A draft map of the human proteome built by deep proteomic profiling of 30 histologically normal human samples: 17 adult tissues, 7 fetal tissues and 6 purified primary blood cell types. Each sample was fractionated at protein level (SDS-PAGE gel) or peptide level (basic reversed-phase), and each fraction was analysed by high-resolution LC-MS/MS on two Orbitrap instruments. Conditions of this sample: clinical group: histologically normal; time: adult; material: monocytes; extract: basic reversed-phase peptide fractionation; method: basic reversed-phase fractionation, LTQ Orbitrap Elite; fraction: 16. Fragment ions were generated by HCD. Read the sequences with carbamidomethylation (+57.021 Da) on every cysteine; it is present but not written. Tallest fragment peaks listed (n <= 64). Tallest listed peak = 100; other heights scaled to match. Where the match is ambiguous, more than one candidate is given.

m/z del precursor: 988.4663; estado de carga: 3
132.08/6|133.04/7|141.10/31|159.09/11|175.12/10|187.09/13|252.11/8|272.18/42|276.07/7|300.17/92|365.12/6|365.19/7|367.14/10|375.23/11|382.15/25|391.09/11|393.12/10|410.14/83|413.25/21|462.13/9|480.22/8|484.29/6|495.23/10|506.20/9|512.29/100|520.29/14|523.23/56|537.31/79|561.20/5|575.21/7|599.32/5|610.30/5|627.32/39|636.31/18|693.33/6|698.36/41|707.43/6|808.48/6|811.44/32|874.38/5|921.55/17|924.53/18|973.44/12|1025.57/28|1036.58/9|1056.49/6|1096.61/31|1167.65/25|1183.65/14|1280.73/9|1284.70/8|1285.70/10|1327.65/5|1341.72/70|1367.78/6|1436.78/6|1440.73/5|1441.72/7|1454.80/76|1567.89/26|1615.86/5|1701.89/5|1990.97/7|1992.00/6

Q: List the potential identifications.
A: {"LWLADCDVSDSSCSSLAATLLAN[+0.9840]HSLR": "secure"}

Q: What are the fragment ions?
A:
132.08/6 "?"|133.04/7 "immonium C(cam)"|141.10/31 "?"|159.09/11 "immonium W"|175.12/10 "y1"|187.09/13 "?"|252.11/8 "?"|272.18/42 "a2"|276.07/7 "internal DC"|300.17/92 "b2"|365.12/6 "?"|365.19/7 "?"|367.14/10 "?"|375.23/11 "y3"|382.15/25 "?"|391.09/11 "internal DCD"|393.12/10 "?"|410.14/83 "?"|413.25/21 "b3"|462.13/9 "internal ADCD"|480.22/8 "?"|484.29/6 "b4"|495.23/10 "?"|506.20/9 "?"|512.29/100 "y4"|520.29/14 "?"|523.23/56 "?"|537.31/79 "?"|561.20/5 "?"|575.21/7 "?"|599.32/5 "b5"|610.30/5 "?"|627.32/39 "y5"|636.31/18 "?"|693.33/6 "?"|698.36/41 "y6"|707.43/6 "?"|808.48/6 "?"|811.44/32 "y7"|874.38/5 "b7"|921.55/17 "?"|924.53/18 "y8"|973.44/12 "b8"|1025.57/28 "y9"|1036.58/9 "?"|1056.49/6 "?"|1096.61/31 "y10"|1167.65/25 "y11"|1183.65/14 "?"|1280.73/9 "y12"|1284.70/8 "?"|1285.70/10 "?"|1327.65/5 "?"|1341.72/70 "?"|1367.78/6 "?"|1436.78/6 "y14-H2O"|1440.73/5 "?"|1441.72/7 "?"|1454.80/76 "y14"|1567.89/26 "?"|1615.86/5 "?"|1701.89/5 "?"|1990.97/7 "y19"|1992.00/6 "?"

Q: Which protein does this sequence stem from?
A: Ribonuclease inhibitor (RNH1, P13489), residues 375 to 401.

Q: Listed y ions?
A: y1, y3, y4, y5, y6, y7, y8, y9, y10, y11, y12, y14 and y19.

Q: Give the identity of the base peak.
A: m/z 512.29 is assigned as y4, that is, the last 4 residues (HSLR), charge 1+.